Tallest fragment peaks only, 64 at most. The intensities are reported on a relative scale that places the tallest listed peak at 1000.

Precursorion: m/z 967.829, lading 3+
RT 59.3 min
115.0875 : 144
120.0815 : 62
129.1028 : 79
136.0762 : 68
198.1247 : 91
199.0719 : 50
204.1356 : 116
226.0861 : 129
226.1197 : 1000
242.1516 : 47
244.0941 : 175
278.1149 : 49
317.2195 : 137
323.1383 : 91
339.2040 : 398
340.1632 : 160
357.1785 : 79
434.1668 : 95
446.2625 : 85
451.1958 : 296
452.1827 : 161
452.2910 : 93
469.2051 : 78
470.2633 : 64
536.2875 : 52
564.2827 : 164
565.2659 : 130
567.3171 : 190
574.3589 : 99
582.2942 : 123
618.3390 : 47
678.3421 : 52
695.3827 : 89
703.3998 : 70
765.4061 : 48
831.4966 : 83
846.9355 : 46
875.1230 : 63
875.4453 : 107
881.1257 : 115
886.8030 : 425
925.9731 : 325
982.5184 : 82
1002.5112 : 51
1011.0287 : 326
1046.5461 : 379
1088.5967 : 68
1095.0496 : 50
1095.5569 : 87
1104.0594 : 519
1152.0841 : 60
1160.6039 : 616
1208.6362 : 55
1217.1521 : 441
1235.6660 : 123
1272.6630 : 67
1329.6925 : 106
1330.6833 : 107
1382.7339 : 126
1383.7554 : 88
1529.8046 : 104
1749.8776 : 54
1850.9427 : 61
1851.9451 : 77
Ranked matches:
#1 ENPQLLDAGITGYFFFQEKEKELGK, probability 99%
Theoretical neutral mass: 2900.4596 Da; Bonds covered: 20 of 24; Protein match: Protein O-glucosyltransferase 3 (POGLUT3, Q7Z4H8); Residues: 331-355; Taxon: Homo sapiens; Observed mass: 2900.465 Da; Order not fixed by the main ion series: E1-N2, P3-Q4, Q17-E18, G24-K25
Fragment ions:
- internal PQ, 226.1197
- y20^2, 1160.6039
- y19^2, 1104.0594
- y21^2, 1217.1521
- y23^3, 886.8030
- internal PQL, 339.2040
- y18^2, 1046.5461
- y17^2, 1011.0287
- y15^2, 925.9731
- b4-H2O, 451.1958
- internal PQLLD, 567.3171
- b2, 244.0941
- b5-H2O, 564.2827
- b4-NH3, 452.1827
- internal NPQ, 340.1632
- y3, 317.2195
- b5-NH3, 565.2659
- b2-H2O, 226.0861
- y11, 1382.7339
- b5, 582.2942
- y10, 1235.6660
- y2, 204.1356
- y14^2, 875.4453
- y23^2, 1329.6925
- y12, 1529.8046
- y5, 574.3589
- internal PQLL, 452.2910
- internal PQ-CO, 198.1247
- b3-H2O, 323.1383
- b6, 695.3827
- y19-NH3^2, 1095.5569
- y4, 446.2625
- y7, 831.4966
- y16^2, 982.5184
- internal LDAG, 357.1785
- y1-H2O, 129.1028
- b4, 469.2051
- y15+i, 1851.9451
- y6, 703.3998
- y9, 1088.5967
- imm. Y, 136.0762
- y22-NH3^2, 1272.6630
- internal QLLD, 470.2633
- imm. F, 120.0815
- y15, 1850.9427
- y20-NH3^2, 1152.0841
- y21-NH3^2, 1208.6362
- y14, 1749.8776
- b6-NH3, 678.3421
- y9-NH3^2, 536.2875
- y17-NH3^2, 1002.5112
- y19-H2O^2, 1095.0496
- y12^2, 765.4061
- internal QL, 242.1516
- y10^2, 618.3390
- y13^2, 846.9355

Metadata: Species sampled: Homo sapiens. Enzyme: trypsin. Note that fragmentation was by HCD.